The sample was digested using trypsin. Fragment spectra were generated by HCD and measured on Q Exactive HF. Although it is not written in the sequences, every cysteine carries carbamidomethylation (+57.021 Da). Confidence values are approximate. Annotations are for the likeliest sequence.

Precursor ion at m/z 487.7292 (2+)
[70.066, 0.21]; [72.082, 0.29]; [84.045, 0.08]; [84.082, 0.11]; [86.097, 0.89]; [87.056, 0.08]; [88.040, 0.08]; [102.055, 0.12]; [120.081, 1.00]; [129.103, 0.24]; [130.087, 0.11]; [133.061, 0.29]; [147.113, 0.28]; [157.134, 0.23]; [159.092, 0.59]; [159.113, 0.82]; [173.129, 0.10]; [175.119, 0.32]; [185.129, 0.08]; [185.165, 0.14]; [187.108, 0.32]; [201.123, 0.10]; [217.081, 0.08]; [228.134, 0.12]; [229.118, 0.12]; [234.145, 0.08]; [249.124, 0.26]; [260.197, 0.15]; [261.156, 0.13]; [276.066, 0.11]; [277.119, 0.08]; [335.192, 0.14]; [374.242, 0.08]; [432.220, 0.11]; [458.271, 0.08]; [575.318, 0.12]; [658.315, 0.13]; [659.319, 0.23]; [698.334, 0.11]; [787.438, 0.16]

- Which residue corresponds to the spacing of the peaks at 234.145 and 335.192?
  A gap of 101.047 fits threonine (T), residue mass 101.048.

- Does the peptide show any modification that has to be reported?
  None.

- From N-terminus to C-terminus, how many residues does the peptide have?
  Its length is 8 residues.

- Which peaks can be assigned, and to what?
  147.113 y1 +K, 234.145 y2 +S, 335.192 y3 +T, 698.334 y6 +SFE, 277.119 b2 +FE, 129.103 y1-18, 130.087 y1-17, 249.124 a2, 84.045 immonium E-18, 84.082 immonium K-17, 102.055 immonium E, 120.081 immonium F

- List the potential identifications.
  FESFETSK - 0.99

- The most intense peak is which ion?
  m/z 120.081 is labelled immonium F, which refers to the immonium ion of phenylalanine.

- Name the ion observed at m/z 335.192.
  The peak at m/z 335.192 comes from y3, that is, the last 3 residues (TSK), charge 1+.

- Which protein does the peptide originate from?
  1-phosphatidylinositol 4,5-bisphosphate phosphodiesterase (PLCB1, A0ABI7X739), residues 552 to 559.

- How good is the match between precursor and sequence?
  Theory gives m/z 487.7269; the error is then +4.7 ppm.